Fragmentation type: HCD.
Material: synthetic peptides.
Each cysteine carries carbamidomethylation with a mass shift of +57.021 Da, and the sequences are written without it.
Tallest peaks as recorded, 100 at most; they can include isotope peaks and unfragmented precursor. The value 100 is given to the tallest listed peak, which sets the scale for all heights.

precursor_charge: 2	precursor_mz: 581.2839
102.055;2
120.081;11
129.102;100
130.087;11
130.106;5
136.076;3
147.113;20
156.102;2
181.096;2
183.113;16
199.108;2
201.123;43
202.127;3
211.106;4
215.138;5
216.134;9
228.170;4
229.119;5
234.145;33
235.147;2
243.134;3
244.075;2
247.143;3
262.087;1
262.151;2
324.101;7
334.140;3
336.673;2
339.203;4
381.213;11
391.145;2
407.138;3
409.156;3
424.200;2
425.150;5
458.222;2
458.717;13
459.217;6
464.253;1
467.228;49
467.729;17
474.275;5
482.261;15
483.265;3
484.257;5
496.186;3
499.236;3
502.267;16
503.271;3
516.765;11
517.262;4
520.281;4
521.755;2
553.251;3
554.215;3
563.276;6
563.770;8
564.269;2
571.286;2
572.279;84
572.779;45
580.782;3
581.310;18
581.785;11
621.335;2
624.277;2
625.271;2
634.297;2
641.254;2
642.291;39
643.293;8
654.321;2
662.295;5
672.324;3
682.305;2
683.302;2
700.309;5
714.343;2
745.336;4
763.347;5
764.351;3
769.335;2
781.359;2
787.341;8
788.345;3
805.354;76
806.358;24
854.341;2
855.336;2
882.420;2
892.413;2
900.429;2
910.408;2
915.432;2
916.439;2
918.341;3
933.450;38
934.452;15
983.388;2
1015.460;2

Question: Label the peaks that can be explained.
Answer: 147.113 y_1, 234.145 y_2, 381.213 y_3, 482.261 y_4, 642.291 y_5, 805.354 y_6, 933.450 y_7, 467.228 y_7 2+, 516.765 y_8 2+, 229.119 b_2, 520.281 b_4, 781.359 b_6, 1015.460 b_8, 129.102 y_1-H2O, 130.087 y_1-NH3, 216.134 y_2-H2O, 464.253 y_4-H2O, 624.277 y_5-H2O, 625.271 y_5-NH3, 787.341 y_6-H2O, 915.432 y_7-H2O, 458.222 y_7-H2O 2+, 458.717 y_7-NH3 2+, 211.106 b_2-H2O, 339.203 b_3-H2O, 502.267 b_4-H2O, 662.295 b_5-H2O, 763.347 b_6-H2O, 910.408 b_7-H2O, 102.055 a_1, 201.123 a_2, 572.279 p-H2O 2+, 228.170 internal-VK, 244.075 internal-CT-H2O, 262.087 internal-CT, 324.101 internal-YC, 391.145 internal-CTF-H2O, 407.138 internal-YCT-H2O, 409.156 internal-CTF, 425.150 internal-YCT, 496.186 internal-CTFS, 120.081 imm(F), 136.076 imm(Y), 130.106 y_1-H2O iso1, 202.127 a_2 iso1, 235.147 y_2 iso1, 459.217 y_7-NH3 2+ iso1, 467.729 y_7 2+ iso1, 483.265 y_4 iso1, 503.271 b_4-H2O iso1, 517.262 y_8 2+ iso1, 572.779 p-H2O 2+ iso1, 643.293 y_5 iso1, 764.351 b_6-H2O iso1, 788.345 y_6-H2O iso1, 806.358 y_6 iso1, 916.439 y_7-H2O iso1, 934.452 y_7 iso1

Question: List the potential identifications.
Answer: EVKYCTFSK - near certain

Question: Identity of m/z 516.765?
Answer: The peak at m/z 516.765 is the ion y_8 2+, which here means the last 8 residues (VKYCTFSK), charge 2+.